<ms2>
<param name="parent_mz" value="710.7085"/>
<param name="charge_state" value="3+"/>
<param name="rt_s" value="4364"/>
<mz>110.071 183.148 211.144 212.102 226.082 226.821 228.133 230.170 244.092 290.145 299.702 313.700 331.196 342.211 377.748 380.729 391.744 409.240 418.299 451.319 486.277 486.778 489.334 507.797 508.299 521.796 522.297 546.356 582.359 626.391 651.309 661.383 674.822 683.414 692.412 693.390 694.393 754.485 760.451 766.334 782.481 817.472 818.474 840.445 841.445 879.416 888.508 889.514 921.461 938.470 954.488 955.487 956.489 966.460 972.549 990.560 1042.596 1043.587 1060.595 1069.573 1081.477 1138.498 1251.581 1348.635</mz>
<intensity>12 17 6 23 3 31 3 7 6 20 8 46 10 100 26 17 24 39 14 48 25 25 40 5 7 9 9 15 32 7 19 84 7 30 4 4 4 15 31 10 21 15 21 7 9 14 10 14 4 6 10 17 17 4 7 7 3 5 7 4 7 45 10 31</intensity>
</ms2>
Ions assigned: y_2 = 290.15, y_5 = 651.31, y_6 = 766.33, y_7 = 879.42, y_9 = 1081.48, y_10 = 1138.50, y_11 = 1251.58, y_12 = 1348.64, y_12++ = 674.82, b_1 = 418.30, b_2 = 489.33, b_3 = 626.39, b_3++ = 313.70, b_4 = 683.41, b_4++ = 342.21, b_5 = 782.48, b_5++ = 391.74, a_5 = 754.49, int PI-CO = 183.15, int PI = 211.14, Imm-H = 110.07
Call: [+304.2071]-IAHGVPIGSDIDFVDDR
Certainty: 0.99
Monoisotopic mass: 2129.1078 Da | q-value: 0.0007 | Protein match: Recombination protein RecR (recR, Q6MH30) | Measured neutral mass: 2129.104 Da
Looks chimeric with: [+304.2071]-GALDVGATAINEEMK[+304.2071], charge 3, m/z 709.72; its peaks: y_1 = 451.32, b_3 = 546.36, y_2 = 582.36, b_4 = 661.38, b_5 = 760.45, b_6 = 817.47, y_4 = 840.45, b_7 = 888.51, y_5 = 954.49, b_9 = 1060.60

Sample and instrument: Taxonomy: Bdellovibrio bacteriovorus HD100. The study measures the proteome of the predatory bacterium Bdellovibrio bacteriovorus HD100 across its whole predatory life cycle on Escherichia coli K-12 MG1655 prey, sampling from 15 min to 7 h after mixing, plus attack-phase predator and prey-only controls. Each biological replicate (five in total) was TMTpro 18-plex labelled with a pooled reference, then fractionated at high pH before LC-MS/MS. Recorded for this sample: strain: HD100 and K-12 MG1655; material: cell pellet; genotype: wild type; medium: Ca/HEPES buffer. Protease: trypsin. For these measurements the instrument was Orbitrap Fusion Lumos.